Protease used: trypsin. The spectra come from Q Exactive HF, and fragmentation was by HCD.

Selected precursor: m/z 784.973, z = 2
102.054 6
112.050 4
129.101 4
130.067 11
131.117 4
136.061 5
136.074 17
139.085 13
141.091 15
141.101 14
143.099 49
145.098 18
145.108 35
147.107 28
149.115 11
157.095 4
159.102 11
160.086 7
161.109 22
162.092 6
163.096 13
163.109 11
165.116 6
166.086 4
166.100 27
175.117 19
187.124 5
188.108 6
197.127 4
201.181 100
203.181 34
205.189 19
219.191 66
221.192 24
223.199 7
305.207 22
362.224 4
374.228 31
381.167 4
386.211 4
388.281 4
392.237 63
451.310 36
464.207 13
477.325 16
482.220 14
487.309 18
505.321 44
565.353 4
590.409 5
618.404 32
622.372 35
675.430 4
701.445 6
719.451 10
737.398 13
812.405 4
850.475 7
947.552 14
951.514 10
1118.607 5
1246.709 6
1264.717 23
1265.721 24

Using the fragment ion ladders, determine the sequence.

Since the precursor at m/z 784.973 has charge 2+, its neutral mass is 1567.931 Da.

From the C-terminus, the y series, with water plus one proton (19.018) as its origin:
y1 451.310: +432.292 = K(+304.21)
y2 565.353: +114.043 = N
y3 622.372: +57.019 = G
y4 737.398: +115.026 = D
y5 850.475: +113.077 = L/I
From the last y ion to the intact peptide (MH+): 718.46 = a gap (residues unknown)

b series, N-terminal residue first, counted from a proton (1.007):
b1 392.237: +391.230 = S with the terminal +304.21
b2 505.321: +113.084 = L/I
b3 618.404: +113.083 = L/I
b4 719.451: +101.047 = T
b6 947.552: +228.101 = perhaps D + L/I, or E + V, or M + P, or N + N (order unknown)
From the last b ion to the whole peptide (MH+, less water): 603.38 = a gap (residues unknown)

[+304.2054]-SIITLDGNK[+304.2054], calculated mass 1567.939 Da, is the peptide that was matched. Note that the steps do not separate L from I.

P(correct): 99%
Assignments: 305.207 = cleaved tag | 392.237 = b1 | 451.310 = y1 | 477.325 = a2 | 487.309 = b2-H2O | 505.321 = b2 | 565.353 = y2 | 590.409 = a3 | 618.404 = b3 | 622.372 = y3 | 701.445 = b4-H2O | 719.451 = b4 | 737.398 = y4 | 850.475 = y5 | 947.552 = b6